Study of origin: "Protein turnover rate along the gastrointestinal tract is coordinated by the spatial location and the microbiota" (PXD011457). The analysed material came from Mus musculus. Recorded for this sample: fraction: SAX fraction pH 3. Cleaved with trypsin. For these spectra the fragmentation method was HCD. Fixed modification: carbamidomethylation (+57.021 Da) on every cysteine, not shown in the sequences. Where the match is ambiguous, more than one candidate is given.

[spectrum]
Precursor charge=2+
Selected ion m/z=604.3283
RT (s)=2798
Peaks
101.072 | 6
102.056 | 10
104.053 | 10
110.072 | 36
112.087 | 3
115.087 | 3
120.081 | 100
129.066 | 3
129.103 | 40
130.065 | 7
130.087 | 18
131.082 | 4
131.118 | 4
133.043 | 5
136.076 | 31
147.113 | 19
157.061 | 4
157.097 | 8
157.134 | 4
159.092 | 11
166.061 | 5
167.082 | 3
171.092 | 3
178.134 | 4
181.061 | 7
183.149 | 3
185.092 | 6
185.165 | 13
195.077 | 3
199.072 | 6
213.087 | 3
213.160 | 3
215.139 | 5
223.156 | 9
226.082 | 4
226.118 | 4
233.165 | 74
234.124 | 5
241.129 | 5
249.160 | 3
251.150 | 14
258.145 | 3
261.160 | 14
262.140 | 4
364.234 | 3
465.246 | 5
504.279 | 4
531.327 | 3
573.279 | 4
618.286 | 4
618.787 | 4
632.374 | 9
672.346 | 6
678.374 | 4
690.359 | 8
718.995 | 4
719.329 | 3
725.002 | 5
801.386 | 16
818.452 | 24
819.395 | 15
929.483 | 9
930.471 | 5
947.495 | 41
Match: FIEWTRLDK - confident
Mods: none | Chemical formula: C57H86N14O15 | Matched intensity: 56% | Backbone bonds with an ion: 6 of 8 | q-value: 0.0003 | Neutral mass: 1206.642 Da | Residues the ladder does not order: F1-I2, R6-L7
Assigned peaks:
ion	m/z
immonium E	102.056
immonium R-NH3	112.087
immonium F	120.081
y1-H2O	129.103
y1-NH3	130.087
y1	147.113
immonium W	159.092
a2	233.165
b2	261.160
y2	262.140
b7-NH3++	465.246
y4	531.327
internal-EWTR	573.279
y5	632.374
y6	818.452
b7-NH3	929.483
y7-NH3	930.471
y7	947.495